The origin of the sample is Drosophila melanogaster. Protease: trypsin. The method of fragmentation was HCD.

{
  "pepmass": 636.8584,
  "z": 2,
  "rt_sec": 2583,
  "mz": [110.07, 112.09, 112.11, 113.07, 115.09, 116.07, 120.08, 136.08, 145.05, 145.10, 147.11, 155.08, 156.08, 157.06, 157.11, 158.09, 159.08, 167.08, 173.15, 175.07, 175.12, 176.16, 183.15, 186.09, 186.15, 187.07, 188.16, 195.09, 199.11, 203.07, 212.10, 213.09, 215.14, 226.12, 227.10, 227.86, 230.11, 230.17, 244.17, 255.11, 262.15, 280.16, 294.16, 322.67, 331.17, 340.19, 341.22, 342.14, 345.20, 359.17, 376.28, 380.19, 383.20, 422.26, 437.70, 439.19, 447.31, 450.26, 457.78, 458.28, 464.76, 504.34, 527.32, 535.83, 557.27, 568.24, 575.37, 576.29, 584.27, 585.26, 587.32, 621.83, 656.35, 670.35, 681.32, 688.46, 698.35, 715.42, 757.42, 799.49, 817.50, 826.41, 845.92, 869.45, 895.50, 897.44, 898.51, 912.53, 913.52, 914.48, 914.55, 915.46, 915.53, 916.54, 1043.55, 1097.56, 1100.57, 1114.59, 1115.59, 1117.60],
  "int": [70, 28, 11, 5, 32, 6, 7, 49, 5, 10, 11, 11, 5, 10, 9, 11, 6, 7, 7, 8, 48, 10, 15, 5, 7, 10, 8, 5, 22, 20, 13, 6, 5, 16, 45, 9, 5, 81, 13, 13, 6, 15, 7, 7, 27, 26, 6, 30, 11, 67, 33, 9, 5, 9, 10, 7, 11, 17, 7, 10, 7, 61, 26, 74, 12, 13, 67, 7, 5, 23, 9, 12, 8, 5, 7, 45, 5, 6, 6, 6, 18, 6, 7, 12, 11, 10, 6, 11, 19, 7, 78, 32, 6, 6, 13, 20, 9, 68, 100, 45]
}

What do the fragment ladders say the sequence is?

The neutral mass calculated from the precursor m/z 636.8584 and charge 2+ is 1271.702 Da.

y series read C-terminus first; origin at water plus a proton (19.018):
y1 376.28: +357.26 = K(+229.16)
y2 447.31: +71.03 = A
y3 504.34: +57.03 = G
y4 575.37: +71.03 = A
y5 688.46: +113.09 = L/I
y6 817.50: +129.04 = E
y7 914.55: +97.05 = P
From the final y ion to the full peptide (MH+): 358.16 = unidentified residues

b series, reading in from the N-terminus, initial value a proton (1.007):
b2 203.07: +202.06 = maybe A + M, or D + S; order not shown
b3 359.17: +156.10 = R
b5 585.26: +226.09 = maybe E + P; order not shown
b6 698.35: +113.09 = L/I
b 826.41: +128.06 = maybe Q, or A + G; order not shown
b 897.44: +71.03 = A
From the end of the b ladder to the whole peptide (MH+, less water): 357.26 = K(+229.16)

Partial sequence: {202.06}RPELAGAK[+229.1629]. Read L as L or I.

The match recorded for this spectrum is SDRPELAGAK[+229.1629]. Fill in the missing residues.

The gap of 202.06 is SD, calculated 202.059.
Peptide mass: 1271.704 Da (calculated).

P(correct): 0.99
Fragment ions: 112.09 (Imm-R-NH3); 175.07 (a2+); 203.07 (b2+); 230.17 (intact tag); 331.17 (a3+); 340.19 (int. PEL); 342.14 (b3-NH3+); 359.17 (b3+); 376.28 (y1+); 383.20 (int. RPE); 439.19 (b4-NH3+); 447.31 (y2+); 457.78 (y7++); 504.34 (y3+); 527.32 (y8-NH3++); 535.83 (y8++); 557.27 (a5+); 568.24 (b5-NH3+); 575.37 (y4+); 585.26 (b5+); 670.35 (a6+); 681.32 (b6-NH3+); 688.46 (y5+); 698.35 (b6+); 799.49 (y6-H2O+); 817.50 (y6+); 826.41 (b8+); 869.45 (a9+); 897.44 (b9+); 914.55 (y7+)